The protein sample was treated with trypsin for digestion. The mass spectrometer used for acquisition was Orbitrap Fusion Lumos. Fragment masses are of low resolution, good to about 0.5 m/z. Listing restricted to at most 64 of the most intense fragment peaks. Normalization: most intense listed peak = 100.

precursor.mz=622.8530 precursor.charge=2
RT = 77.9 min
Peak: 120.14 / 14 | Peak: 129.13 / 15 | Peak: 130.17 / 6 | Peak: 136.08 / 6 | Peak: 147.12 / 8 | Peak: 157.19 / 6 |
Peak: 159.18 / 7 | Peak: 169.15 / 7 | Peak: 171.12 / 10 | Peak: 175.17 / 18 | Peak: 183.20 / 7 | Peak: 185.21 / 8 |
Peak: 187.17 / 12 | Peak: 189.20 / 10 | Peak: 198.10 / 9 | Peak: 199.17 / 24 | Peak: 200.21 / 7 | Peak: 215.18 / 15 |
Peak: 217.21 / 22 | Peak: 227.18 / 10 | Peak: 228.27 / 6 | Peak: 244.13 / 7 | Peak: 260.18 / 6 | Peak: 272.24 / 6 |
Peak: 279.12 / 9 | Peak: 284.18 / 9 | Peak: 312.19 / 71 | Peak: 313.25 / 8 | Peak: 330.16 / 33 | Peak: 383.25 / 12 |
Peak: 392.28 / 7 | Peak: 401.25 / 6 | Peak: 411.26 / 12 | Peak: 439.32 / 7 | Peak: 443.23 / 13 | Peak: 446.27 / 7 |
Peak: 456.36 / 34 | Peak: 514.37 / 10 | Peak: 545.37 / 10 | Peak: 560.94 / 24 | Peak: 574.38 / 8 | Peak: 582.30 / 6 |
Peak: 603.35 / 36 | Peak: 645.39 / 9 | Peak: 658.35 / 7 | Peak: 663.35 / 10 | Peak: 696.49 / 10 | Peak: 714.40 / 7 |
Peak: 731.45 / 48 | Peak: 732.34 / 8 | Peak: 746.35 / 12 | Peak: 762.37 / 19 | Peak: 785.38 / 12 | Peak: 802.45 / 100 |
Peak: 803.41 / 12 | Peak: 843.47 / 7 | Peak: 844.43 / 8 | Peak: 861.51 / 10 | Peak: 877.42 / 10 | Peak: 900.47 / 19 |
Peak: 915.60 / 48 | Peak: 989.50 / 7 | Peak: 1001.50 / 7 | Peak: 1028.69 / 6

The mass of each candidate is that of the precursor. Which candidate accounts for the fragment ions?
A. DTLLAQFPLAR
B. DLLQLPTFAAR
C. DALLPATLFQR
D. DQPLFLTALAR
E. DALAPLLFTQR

It's A: DTLLAQFPLAR.

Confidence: 99%
Assignments: imm. F = 120.14, y1-H2O = 157.19, y1 = 175.17, a2 = 189.20, b2-H2O = 199.17, b2 = 217.21, b3-H2O = 312.19, b3 = 330.16, y4-NH3 = 439.32, b4 = 443.23, y4 = 456.36, b5 = 514.37, y5 = 603.35, y6-NH3 = 714.40, y6 = 731.45, y6 M+1 = 732.34, y7 = 802.45, y7 M+1 = 803.41, y8 = 915.60, y9 = 1028.69